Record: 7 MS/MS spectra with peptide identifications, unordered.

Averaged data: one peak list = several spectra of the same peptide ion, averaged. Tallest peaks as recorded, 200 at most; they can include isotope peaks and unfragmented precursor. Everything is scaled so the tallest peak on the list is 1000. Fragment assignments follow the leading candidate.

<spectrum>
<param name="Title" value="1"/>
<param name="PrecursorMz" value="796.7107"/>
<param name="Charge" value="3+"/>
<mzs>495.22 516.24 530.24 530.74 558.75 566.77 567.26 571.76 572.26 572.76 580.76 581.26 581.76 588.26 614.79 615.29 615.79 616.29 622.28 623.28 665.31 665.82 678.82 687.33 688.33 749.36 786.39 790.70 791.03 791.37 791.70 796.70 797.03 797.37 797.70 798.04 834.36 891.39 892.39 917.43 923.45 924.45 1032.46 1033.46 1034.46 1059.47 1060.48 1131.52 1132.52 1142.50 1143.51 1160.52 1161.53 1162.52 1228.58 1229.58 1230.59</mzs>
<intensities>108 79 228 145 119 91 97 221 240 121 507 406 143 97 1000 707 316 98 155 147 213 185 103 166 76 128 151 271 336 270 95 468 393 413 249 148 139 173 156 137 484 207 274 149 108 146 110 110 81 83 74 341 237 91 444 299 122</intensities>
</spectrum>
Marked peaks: 588.26 y4 | 687.33 y5 | 786.39 y6 | 917.43 y7 | 1032.46 y8 | 1131.52 y9 | 1228.58 y10 | 614.79 y10(2+) | 665.31 y11(2+) | 749.36 y13(2+) | 622.28 b5 | 834.36 b7 | 891.39 b8 | 1059.47 b10 | 530.24 b10(2+) | 1160.52 b11 | 580.76 b11(2+) | 678.82 b13(2+) | 1142.50 b11-H2O | 571.76 b11-H2O(2+) | 1132.52 a11 | 790.70 precursor-H2O(3+) | 796.70 precursor(3+) | 530.74 b10(2+) M+1 | 572.26 b11-H2O(2+) M+1 | 572.76 b11-H2O(2+) M+2 | 581.26 b11(2+) M+1 | 581.76 b11(2+) M+2 | 615.29 y10(2+) M+1 | 615.79 y10(2+) M+2 | 616.29 y10(2+) M+3 | 665.82 y11(2+) M+1 | 688.33 y5 M+1 | 791.03 precursor-H2O(3+) M+1 | 791.37 precursor-H2O(3+) M+2 | 791.70 precursor-H2O(3+) M+3 | 797.03 precursor(3+) M+1 | 797.37 precursor(3+) M+2 | 797.70 precursor(3+) M+3 | 892.39 b8 M+1 | 1033.46 y8 M+1 | 1034.46 y8 M+2 | 1060.48 b10 M+1 | 1143.51 b11-H2O M+1 | 1161.53 b11 M+1 | 1162.52 b11 M+2 | 1229.58 y10 M+1 | 1230.59 y10 M+2
Best candidate: LNEHQPN[Deamidated]GPATPVDMVVDYYK (95%)
Modifications: deamidation on N7; Protein: Polyamine oxidase 1 (MPAO1, O64411); Position in protein: 174-194

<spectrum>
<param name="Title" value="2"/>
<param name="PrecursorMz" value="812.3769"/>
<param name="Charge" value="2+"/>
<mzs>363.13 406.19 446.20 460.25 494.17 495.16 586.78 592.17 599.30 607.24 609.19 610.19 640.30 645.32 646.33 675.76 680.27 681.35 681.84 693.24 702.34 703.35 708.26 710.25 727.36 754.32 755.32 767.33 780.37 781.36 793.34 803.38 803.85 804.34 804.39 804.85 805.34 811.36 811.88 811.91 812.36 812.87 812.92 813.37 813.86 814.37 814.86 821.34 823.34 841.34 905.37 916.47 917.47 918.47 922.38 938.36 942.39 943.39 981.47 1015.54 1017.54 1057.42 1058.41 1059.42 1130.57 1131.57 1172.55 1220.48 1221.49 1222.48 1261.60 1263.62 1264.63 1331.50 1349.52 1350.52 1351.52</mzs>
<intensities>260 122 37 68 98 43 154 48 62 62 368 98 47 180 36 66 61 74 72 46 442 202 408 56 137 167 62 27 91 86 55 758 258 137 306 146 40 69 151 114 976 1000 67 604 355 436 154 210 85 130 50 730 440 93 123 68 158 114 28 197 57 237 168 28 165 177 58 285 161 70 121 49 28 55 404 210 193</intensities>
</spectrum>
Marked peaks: 460.25 y4 | 645.32 y6 | 702.34 y7 | 803.38 y8 | 916.47 y9 | 1015.54 y10 | 1130.57 y11 | 1261.60 y12 | 363.13 b3 | 494.17 b4 | 609.19 b5 | 708.26 b6 | 821.34 b7 | 922.38 b8 | 592.17 b5-NH3 | 905.37 b8-NH3 | 680.27 a6 | 793.34 a7 | 780.37 precursor-CH4SO(2+) | 803.85 precursor-NH3(2+) | 812.36 precursor(2+) | 610.19 b5 M+1 | 646.33 y6 M+1 | 703.35 y7 M+1 | 804.34 precursor-NH3(2+) M+1 | 804.39 y8 M+1 | 804.85 precursor-NH3(2+) M+2 | 805.34 precursor-NH3(2+) M+3 | 812.87 precursor(2+) M+1 | 813.37 precursor(2+) M+2 | 813.86 precursor(2+) M+3 | 917.47 y9 M+1 | 918.47 y9 M+2 | 1131.57 y11 M+1
Best candidate: M[Oxidation]SQMDVLTGNAGEVR (98%)
Modifications: oxidation on M1

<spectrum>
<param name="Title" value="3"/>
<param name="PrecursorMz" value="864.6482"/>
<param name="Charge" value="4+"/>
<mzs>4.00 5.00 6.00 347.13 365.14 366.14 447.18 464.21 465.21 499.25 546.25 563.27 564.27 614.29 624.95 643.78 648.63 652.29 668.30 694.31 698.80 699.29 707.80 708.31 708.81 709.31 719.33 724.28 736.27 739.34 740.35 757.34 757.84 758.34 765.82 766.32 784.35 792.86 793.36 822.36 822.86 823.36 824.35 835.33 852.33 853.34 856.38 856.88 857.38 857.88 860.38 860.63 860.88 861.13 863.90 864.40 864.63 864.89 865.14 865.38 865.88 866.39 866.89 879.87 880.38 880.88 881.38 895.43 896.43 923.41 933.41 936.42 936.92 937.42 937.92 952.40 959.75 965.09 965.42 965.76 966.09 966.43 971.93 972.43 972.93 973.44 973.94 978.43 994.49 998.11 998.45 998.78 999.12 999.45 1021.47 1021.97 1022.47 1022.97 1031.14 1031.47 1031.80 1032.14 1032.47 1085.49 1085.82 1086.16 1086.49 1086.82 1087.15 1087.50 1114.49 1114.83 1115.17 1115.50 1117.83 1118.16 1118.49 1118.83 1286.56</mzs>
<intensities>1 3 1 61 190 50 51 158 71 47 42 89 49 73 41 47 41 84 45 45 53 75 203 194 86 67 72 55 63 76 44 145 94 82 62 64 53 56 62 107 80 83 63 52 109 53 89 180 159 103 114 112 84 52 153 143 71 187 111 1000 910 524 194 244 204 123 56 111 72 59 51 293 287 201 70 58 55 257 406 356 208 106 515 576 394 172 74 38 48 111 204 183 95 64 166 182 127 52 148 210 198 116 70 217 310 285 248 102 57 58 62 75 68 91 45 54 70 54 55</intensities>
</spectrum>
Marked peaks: 499.25 y4 | 978.43 y8 | 765.82 y12(2+) | 822.36 y13(2+) | 879.87 y14(2+) | 936.42 y15(2+) | 971.93 y16(2+) | 1021.47 y17(2+) | 1085.49 y18(2+) | 965.09 y25(3+) | 998.11 y26(3+) | 1031.14 y27(3+) | 1114.49 y29(3+) | 365.14 b3 | 464.21 b4 | 563.27 b5 | 1286.56 b12 | 643.78 b12(2+) | 707.80 b13(2+) | 757.34 b14(2+) | 792.86 b15(2+) | 347.13 b3-H2O | 447.18 b4-NH3 | 546.25 b5-NH3 | 698.80 b13-H2O(2+) | 699.29 b13-NH3(2+) | 784.35 b15-NH3(2+) | 860.38 precursor-NH3(4+) | 864.63 precursor(4+) | 366.14 internal-MYA | 465.21 b4 M+1 | 564.27 b5 M+1 | 708.31 b13(2+) M+1 | 708.81 b13(2+) M+2 | 709.31 b13(2+) M+3 | 757.84 b14(2+) M+1 | 758.34 b14(2+) M+2 | 766.32 y12(2+) M+1 | 793.36 b15(2+) M+1 | 822.86 y13(2+) M+1 | 823.36 y13(2+) M+2 | 860.63 precursor-NH3(4+) M+1 | 860.88 precursor-NH3(4+) M+2 | 861.13 precursor-NH3(4+) M+3 | 864.89 precursor(4+) M+1 | 865.14 precursor(4+) M+2 | 880.38 y14(2+) M+1 | 880.88 y14(2+) M+2 | 881.38 y14(2+) M+3 | 936.92 y15(2+) M+1 | 937.42 y15(2+) M+2 | 937.92 y15(2+) M+3 | 965.42 y25(3+) M+1 | 965.76 y25(3+) M+2 | 966.09 y25(3+) M+3 | 972.43 y16(2+) M+1 | 972.93 y16(2+) M+2 | 973.44 y16(2+) M+3 | 998.45 y26(3+) M+1 | 998.78 y26(3+) M+2 | 999.12 y26(3+) M+3 | 1021.97 y17(2+) M+1 | 1022.47 y17(2+) M+2 | 1022.97 y17(2+) M+3 | 1031.47 y27(3+) M+1 | 1031.80 y27(3+) M+2 | 1032.14 y27(3+) M+3 | 1114.83 y29(3+) M+1 | 1115.17 y29(3+) M+2 | 1115.50 y29(3+) M+3
Best candidate: NSYVVPHSESADQVAIDIDYHHNMYASHQK (90%)
Modifications: none

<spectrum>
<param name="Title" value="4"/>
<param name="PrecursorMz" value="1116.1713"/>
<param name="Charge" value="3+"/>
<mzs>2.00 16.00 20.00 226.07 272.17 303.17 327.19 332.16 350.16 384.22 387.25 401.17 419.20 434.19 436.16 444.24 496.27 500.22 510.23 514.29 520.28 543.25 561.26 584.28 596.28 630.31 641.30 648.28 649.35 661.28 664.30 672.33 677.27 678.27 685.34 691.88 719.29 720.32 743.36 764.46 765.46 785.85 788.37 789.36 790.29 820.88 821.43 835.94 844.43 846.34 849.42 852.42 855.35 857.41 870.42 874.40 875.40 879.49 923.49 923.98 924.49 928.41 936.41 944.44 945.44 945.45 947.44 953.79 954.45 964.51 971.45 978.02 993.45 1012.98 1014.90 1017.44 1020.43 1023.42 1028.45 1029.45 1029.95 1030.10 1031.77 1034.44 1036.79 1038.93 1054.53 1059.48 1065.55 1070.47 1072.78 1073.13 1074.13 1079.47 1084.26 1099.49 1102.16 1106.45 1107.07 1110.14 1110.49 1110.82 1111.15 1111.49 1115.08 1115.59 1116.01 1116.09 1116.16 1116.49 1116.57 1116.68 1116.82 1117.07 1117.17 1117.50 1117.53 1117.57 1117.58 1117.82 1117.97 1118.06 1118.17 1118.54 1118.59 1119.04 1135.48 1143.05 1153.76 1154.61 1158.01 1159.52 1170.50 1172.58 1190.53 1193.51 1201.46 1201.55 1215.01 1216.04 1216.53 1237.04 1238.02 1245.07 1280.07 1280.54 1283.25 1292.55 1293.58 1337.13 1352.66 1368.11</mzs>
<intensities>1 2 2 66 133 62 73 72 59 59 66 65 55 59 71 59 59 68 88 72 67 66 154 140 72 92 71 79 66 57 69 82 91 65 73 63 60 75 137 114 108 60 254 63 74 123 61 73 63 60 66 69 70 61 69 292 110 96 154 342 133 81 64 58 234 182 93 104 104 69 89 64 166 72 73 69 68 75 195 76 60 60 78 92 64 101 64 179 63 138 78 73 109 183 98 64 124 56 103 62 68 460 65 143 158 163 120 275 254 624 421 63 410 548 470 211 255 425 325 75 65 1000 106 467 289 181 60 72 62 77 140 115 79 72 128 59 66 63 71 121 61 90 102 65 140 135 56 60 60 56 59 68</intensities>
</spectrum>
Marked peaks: 272.17 y2 | 514.29 y4 | 743.36 y6 | 874.40 y7 | 945.44 y8 | 1059.48 y9 | 1190.53 y10 | 1280.07 y23(2+) | 788.37 b6 | 720.32 b12(2+) | 928.41 b16(2+) | 1028.45 b18(2+) | 1201.55 b21(2+) | 1237.04 b22(2+) | 496.27 y4-H2O | 855.35 b15-NH3(2+) | 1070.47 b19-NH3(2+) | 1135.48 b20-H2O(2+) | 1293.58 b23-H2O(2+) | 1110.14 precursor-H2O(3+) | 1116.16 precursor(3+) | 384.22 internal-NGLV | 789.36 b6 M+1 | 875.40 y7 M+1 | 1110.49 precursor-H2O(3+) M+1 | 1116.49 precursor(3+) M+1 | 1116.82 precursor(3+) M+2 | 1117.17 precursor(3+) M+3
Best candidate: LQC[Carbamidomethyl]C[Carbamidomethyl]LLMNGLVHEASEEATMNAMNDELPR (90%)
Modifications: carbamidomethylation on C3 and carbamidomethylation on C4

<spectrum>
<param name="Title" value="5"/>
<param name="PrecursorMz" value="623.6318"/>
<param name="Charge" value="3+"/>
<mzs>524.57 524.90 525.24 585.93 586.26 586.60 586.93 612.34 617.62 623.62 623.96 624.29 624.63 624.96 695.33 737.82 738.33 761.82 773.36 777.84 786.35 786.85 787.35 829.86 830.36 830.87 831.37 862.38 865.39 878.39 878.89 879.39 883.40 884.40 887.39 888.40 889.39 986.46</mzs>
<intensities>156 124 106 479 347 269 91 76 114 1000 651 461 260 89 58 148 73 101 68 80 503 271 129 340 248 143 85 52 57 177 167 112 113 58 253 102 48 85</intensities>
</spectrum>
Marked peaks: 612.34 y5 | 887.39 y7 | 986.46 y8 | 737.82 y13(2+) | 786.35 y14(2+) | 524.57 y14(3+) | 829.86 y15(2+) | 878.39 y16(2+) | 585.93 y16(3+) | 695.33 b7 | 883.40 b9 | 761.82 b14(2+) | 777.84 y14-NH3(2+) | 865.39 b9-H2O | 617.62 precursor-H2O(3+) | 623.62 precursor(3+) | 524.90 y14(3+) M+1 | 525.24 y14(3+) M+2 | 586.26 y16(3+) M+1 | 586.60 y16(3+) M+2 | 586.93 y16(3+) M+3 | 623.96 precursor(3+) M+1 | 624.29 precursor(3+) M+2 | 624.63 precursor(3+) M+3 | 738.33 y13(2+) M+1 | 786.85 y14(2+) M+1 | 787.35 y14(2+) M+2 | 830.36 y15(2+) M+1 | 830.87 y15(2+) M+2 | 831.37 y15(2+) M+3 | 878.89 y16(2+) M+1 | 879.39 y16(2+) M+2 | 884.40 b9 M+1 | 888.40 y7 M+1 | 889.39 y7 M+2
Best candidate: LPSPNGESTVDC[Carbamidomethyl]HQISK (99%)
Modifications: carbamidomethylation on C12

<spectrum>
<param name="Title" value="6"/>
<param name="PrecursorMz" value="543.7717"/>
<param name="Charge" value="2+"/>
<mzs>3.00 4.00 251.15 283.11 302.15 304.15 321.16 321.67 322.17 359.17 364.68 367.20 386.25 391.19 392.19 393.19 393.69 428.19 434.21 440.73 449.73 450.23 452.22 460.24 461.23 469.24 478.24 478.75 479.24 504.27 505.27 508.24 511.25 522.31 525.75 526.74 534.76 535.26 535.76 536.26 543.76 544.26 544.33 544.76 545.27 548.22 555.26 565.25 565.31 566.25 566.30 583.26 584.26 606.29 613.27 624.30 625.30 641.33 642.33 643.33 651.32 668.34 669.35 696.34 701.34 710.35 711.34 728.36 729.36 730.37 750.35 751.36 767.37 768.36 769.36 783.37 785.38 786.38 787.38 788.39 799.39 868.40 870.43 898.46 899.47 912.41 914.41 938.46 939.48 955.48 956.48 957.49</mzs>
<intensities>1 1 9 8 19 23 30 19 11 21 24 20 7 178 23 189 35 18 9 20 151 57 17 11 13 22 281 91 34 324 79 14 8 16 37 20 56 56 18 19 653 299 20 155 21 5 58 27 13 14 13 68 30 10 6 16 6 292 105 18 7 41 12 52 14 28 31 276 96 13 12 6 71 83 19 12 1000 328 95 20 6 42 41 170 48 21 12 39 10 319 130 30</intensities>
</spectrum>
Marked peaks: 304.15 y2 | 391.19 y3 | 504.27 y4 | 641.33 y5 | 321.16 y5(2+) | 728.36 y6 | 364.68 y6(2+) | 785.38 y7 | 393.19 y7(2+) | 898.46 y8 | 449.73 y8(2+) | 955.48 y9 | 478.24 y9(2+) | 302.15 b3 | 359.17 b4 | 583.26 b6 | 696.34 b7 | 783.37 b8 | 912.41 b9 | 624.30 y5-NH3 | 710.35 y6-H2O | 711.34 y6-NH3 | 767.37 y7-H2O | 768.36 y7-NH3 | 440.73 y8-H2O(2+) | 938.46 y9-NH3 | 469.24 y9-H2O(2+) | 428.19 b5-H2O | 565.25 b6-H2O | 555.26 a6 | 668.34 a7 | 534.76 precursor-H2O(2+) | 543.76 precursor(2+) | 251.15 internal-HI | 321.67 y5(2+) M+1 | 322.17 y5(2+) M+2 | 392.19 y3 M+1 | 393.69 y7(2+) M+1 | 450.23 y8(2+) M+1 | 478.75 y9(2+) M+1 | 479.24 y9(2+) M+2 | 505.27 y4 M+1 | 535.26 precursor-H2O(2+) M+1 | 535.76 precursor-H2O(2+) M+2 | 536.26 precursor-H2O(2+) M+3 | 544.26 precursor(2+) M+1 | 544.76 precursor(2+) M+2 | 545.27 precursor(2+) M+3 | 566.25 b6-H2O M+1 | 584.26 b6 M+1 | 625.30 y5-NH3 M+1 | 642.33 y5 M+1 | 643.33 y5 M+2 | 669.35 a7 M+1 | 729.36 y6 M+1 | 730.37 y6 M+2 | 769.36 y7-NH3 M+1 | 786.38 y7 M+1 | 787.38 y7 M+2 | 788.39 y7 M+3 | 899.47 y8 M+1 | 939.48 y9-NH3 M+1 | 956.48 y9 M+1 | 957.49 y9 M+2
Best candidate: MGIGSHISER (99%)
Modifications: none

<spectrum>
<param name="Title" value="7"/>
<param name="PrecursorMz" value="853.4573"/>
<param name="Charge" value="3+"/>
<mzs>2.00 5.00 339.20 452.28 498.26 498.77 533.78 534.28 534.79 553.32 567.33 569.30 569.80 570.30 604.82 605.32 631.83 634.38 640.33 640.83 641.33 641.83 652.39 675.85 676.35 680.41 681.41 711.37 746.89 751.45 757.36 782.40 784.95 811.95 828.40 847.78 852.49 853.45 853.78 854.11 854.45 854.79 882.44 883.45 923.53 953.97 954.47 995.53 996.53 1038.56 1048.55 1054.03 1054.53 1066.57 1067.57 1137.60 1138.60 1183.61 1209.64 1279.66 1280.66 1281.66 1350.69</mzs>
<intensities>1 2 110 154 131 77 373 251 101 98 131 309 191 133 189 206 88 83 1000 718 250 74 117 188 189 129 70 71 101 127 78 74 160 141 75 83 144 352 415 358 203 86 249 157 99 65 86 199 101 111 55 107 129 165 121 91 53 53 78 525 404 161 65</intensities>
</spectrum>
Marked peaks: 567.33 y5 | 680.41 y6 | 751.45 y7 | 923.53 y9 | 1038.56 y10 | 640.33 y13(2+) | 1350.69 y14 | 675.85 y14(2+) | 711.37 y15(2+) | 746.89 y16(2+) | 782.40 y17(2+) | 953.97 y20(2+) | 1054.03 y22(2+) | 339.20 b4 | 452.28 b5 | 553.32 b6 | 652.39 b7 | 882.44 b9 | 995.53 b10 | 1066.57 b11 | 1137.60 b12 | 1279.66 b14 | 631.83 y13-NH3(2+) | 634.38 b7-H2O | 1048.55 b11-H2O | 1183.61 b26-H2O(2+) | 854.45 a9 | 847.78 precursor-NH3(3+) | 853.45 precursor(3+) | 640.83 y13(2+) M+1 | 641.33 y13(2+) M+2 | 641.83 y13(2+) M+3 | 676.35 y14(2+) M+1 | 681.41 y6 M+1 | 853.78 precursor(3+) M+1 | 854.11 precursor(3+) M+2 | 883.45 b9 M+1 | 954.47 y20(2+) M+1 | 996.53 b10 M+1 | 1054.53 y22(2+) M+1 | 1067.57 b11 M+1 | 1138.60 b12 M+1 | 1280.66 b14 M+1 | 1281.66 b14 M+2
Best candidate: PLGAITVDDLAAAAPGSDATALHAALR (99%)
Modifications: none

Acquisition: Organism(s): Zea mays. Fragmentation was carried out by CID.